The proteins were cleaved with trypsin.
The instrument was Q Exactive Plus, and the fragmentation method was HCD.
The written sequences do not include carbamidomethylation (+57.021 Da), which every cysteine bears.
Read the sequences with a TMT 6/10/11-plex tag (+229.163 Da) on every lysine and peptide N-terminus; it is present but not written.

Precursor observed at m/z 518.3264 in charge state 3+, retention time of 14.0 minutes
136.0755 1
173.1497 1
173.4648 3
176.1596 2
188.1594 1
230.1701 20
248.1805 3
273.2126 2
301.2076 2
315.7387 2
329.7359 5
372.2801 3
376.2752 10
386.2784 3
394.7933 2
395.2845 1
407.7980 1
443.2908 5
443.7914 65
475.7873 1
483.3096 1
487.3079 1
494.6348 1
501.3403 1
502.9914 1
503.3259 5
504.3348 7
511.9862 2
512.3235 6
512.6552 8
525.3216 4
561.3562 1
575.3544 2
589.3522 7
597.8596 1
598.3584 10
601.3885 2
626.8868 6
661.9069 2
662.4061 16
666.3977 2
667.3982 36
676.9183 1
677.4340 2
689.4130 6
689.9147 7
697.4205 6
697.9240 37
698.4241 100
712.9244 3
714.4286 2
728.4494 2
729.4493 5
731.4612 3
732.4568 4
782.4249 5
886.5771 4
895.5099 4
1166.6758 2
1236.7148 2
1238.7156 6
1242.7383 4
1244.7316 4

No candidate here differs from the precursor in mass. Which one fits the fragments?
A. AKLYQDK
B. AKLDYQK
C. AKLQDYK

B, that is, AKLDYQK. b and y ion matches: 8 for A, 13 for B and 8 for C.

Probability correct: 99%
Peak identities: 443.79 b4++; 667.40 y3; 230.17 whole tag; 376.28 y1; 512.66 prec-NH3+++; 504.33 y2; 589.35 b6++; 512.32 prec-H2O+++; 626.89 y6++; 782.42 y4; 329.74 b2++; 525.32 b5++; 895.51 y5; 886.58 b4; 386.28 b3++; 301.21 b1; 273.21 a1; 487.31 y2-NH3; 136.08 imm(Y)